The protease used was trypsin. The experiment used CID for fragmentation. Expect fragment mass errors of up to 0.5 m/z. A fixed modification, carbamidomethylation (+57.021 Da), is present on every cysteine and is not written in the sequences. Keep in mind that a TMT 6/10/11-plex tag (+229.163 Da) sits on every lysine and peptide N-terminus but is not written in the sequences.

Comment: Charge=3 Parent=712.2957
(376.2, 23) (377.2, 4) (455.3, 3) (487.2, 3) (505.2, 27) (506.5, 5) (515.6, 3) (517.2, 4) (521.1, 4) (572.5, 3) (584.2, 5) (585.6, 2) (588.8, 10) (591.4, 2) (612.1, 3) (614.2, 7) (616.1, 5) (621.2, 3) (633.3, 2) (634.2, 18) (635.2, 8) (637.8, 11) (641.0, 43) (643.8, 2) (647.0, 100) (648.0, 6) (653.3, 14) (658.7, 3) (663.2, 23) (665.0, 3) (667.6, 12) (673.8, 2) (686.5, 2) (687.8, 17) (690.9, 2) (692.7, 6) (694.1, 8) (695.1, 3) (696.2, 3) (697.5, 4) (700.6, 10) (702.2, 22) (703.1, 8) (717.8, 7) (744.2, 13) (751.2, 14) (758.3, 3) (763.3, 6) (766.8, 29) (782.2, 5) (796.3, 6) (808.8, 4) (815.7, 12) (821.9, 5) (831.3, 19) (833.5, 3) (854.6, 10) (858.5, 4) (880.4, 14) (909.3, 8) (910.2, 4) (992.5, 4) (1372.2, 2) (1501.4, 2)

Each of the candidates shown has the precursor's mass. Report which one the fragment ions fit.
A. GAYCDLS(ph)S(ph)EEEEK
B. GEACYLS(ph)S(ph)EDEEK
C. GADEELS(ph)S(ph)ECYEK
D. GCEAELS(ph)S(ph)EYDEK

(A)
Tally of matched b and y ions: 10 for A, 7 for B, 3 for C and 3 for D.

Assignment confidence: firm
Peak annotations: 766.8 b11-H3PO4^2+, 505.2 y2, 663.2 b4-H2O, 376.2 y1, 702.2 b10-H3PO4^2+, 831.3 b12-H3PO4^2+, 634.2 y3, 751.2 b10^2+, 653.3 a4, 880.4 b12^2+ or y11-H2O^2+, 815.7 b11^2+, 637.8 b9-H3PO4^2+, 635.2 y3 iso1, 909.3 b6, 763.3 y4, 796.3 b5, 910.2 b6 iso1, 377.2 y1 iso1, 487.2 y2-H2O, 621.2 y8-H3PO4^2+, 455.3 b6^2+, 1372.2 b9, 1501.4 b10